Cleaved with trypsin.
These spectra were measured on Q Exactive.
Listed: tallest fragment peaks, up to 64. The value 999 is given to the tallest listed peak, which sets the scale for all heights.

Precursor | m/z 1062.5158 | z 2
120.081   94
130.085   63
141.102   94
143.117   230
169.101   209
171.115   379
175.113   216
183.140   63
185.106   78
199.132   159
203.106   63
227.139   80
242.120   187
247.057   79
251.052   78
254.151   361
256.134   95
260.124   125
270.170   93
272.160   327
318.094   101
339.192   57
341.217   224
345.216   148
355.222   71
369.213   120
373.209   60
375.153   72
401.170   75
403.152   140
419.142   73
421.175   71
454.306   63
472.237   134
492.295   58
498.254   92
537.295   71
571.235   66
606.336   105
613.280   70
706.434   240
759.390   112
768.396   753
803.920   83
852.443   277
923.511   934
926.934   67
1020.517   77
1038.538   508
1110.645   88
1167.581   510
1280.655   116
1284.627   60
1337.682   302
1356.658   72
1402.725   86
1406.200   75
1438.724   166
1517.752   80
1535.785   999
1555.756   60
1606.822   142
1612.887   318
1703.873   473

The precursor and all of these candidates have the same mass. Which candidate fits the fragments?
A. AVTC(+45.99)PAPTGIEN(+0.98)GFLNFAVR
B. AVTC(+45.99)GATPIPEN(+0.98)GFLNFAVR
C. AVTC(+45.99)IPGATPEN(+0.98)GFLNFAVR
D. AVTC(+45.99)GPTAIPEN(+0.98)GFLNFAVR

It is A, AVTC(+45.99)PAPTGIEN(+0.98)GFLNFAVR.

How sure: very high, 99%
Labelled peaks: immonium F 120.081 | a2 143.117 | b2 171.115 | C(+45.99)P internal 247.057 | TC(+45.99) internal 251.052 | b3-18 254.151 | b3 272.160 | C(+45.99)PA internal 318.094 | PTGI internal 369.213 | b4-18 403.152 | TC(+45.99)PA internal 419.142 | y4 492.295 | PTGIE internal 498.254 | b6-18 571.235 | y5 606.336 | PTGIEN(+0.98) internal 613.280 | y14-18^2 759.390 | y14^2 768.396 | y15^2 803.920 | y16^2 852.443 | y8 923.511 | y17^2 926.934 | y9 1038.538 | y10 1167.581 | y11 1280.655 | y12 1337.682 | y13 1438.724 | y14 1535.785 | y15 1606.822 | y16 1703.873